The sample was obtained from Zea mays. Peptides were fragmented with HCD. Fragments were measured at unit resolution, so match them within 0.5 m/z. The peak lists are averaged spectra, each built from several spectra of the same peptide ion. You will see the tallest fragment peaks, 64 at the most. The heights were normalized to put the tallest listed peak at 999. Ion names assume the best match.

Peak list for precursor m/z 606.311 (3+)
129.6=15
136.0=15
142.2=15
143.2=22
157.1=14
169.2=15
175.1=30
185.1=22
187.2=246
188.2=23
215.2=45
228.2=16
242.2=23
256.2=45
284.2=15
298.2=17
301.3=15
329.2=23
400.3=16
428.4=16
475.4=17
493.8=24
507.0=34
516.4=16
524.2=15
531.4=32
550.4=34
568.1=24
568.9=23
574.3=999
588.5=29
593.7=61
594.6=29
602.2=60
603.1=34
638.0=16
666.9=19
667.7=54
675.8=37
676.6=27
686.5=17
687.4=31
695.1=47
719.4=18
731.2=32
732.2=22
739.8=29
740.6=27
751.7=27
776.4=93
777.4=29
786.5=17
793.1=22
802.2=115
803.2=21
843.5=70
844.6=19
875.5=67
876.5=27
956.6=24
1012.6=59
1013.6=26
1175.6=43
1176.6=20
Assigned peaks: 175.1: y_1 +R, 776.4: y_7, 875.5: y_8 +V, 1012.6: y_9 +H, 507.0: y_9^2, 1175.6: y_10 +Y, 588.5: y_10^2, 695.1: y_12^2 +NV, 751.7: y_13^2 +L, 802.2: y_14^2 +T, 215.2: b_2 +TL, 187.2: a_2, 777.4: y_7 M+1, 876.5: y_8 M+1, 1013.6: y_9 M+1, 1176.6: y_10 M+1
Plausible peptides:
  TLTLNVYHVGDESVNR (very strong, 99%)
Modified residues: none
Molecular formula: C78H125N23O27
Share of listed intensity explained: 30%